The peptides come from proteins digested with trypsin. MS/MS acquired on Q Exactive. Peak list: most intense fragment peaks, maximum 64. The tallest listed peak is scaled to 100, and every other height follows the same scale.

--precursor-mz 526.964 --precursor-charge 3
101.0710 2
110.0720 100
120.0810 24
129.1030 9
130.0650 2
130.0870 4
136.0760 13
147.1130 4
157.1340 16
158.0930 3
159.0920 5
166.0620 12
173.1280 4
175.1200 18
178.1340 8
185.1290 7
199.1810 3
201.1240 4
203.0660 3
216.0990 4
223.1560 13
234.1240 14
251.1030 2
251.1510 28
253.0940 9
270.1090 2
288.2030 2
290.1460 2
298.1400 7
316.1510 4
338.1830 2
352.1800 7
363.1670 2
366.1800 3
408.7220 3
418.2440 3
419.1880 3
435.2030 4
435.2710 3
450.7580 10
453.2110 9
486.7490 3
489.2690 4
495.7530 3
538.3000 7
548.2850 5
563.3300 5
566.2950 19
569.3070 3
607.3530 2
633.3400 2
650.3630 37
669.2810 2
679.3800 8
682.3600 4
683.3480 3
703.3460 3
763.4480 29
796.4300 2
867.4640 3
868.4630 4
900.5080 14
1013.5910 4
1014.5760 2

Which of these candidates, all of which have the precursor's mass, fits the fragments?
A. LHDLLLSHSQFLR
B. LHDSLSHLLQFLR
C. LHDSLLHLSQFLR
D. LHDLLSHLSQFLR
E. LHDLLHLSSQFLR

Choose C, LHDSLLHLSQFLR. A count of matched b and y ions gives 8 for A, 10 for B, 16 for C, 13 for D and 8 for E.

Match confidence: very high, 99%
Peak assignments: 175.12 y1, 288.20 y2, 435.27 y3, 563.33 y4, 650.36 y5, 763.45 y6, 900.51 y7, 450.76 y7^2, 1013.59 y8, 607.35 y10^2, 489.27 y12^3, 251.15 b2, 366.18 b3, 453.21 b4, 566.30 b5, 679.38 b6, 408.72 b7^2, 158.09 y1-17, 418.24 y3-17, 633.34 y5-17, 435.20 b4-18, 548.29 b5-18, 223.16 a2, 338.18 a3, 538.30 a5, 173.13 internal SL-28, 201.12 internal SL, 203.07 internal DS, 216.10 internal SQ, 253.09 internal HD, 298.14 internal DSL-18, 316.15 internal DSL, 363.17 internal SQF, 101.07 immonium Q, 110.07 immonium H, 120.08 immonium F